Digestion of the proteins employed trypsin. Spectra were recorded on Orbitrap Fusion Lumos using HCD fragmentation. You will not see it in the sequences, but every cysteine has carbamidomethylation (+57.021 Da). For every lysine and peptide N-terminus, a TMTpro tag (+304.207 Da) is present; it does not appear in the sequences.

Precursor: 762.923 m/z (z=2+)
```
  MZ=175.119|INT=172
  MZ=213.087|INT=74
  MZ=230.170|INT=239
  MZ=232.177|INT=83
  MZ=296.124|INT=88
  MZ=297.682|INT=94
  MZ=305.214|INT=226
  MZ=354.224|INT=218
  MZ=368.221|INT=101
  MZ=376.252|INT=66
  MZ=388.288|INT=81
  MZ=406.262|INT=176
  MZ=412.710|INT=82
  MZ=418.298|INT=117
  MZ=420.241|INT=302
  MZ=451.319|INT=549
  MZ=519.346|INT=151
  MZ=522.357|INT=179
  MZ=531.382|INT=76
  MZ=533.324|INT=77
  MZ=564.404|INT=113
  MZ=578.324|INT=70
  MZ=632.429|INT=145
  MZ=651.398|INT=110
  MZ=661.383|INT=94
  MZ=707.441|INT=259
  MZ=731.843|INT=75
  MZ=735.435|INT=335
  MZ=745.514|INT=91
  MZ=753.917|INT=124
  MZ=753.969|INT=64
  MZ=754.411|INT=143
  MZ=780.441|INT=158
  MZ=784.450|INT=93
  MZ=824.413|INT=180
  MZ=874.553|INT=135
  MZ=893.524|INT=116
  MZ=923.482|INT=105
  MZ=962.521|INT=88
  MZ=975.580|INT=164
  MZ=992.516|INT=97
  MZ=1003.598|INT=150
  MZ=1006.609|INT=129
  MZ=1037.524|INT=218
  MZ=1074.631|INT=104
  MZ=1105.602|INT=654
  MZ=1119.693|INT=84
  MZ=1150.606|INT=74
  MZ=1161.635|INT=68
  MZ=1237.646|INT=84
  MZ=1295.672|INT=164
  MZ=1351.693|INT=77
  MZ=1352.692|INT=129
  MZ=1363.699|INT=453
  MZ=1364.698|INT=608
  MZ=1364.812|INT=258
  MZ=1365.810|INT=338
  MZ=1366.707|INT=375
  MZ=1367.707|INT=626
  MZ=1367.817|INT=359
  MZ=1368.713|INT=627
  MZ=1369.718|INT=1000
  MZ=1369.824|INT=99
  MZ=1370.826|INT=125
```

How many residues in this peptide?
Residue count: 10.

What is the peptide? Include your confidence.
DLQM[Dioxidation]VNISLR (probable)

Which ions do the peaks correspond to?
175.119 y1
305.214 cleaved tag
420.241 b1
533.324 b2
661.383 b3
753.917 precursor-H2O^2
754.411 precursor-NH3^2
824.413 b4
923.482 b5
992.516 y8
1037.524 b6
1105.602 y9
1150.606 b7
1237.646 b8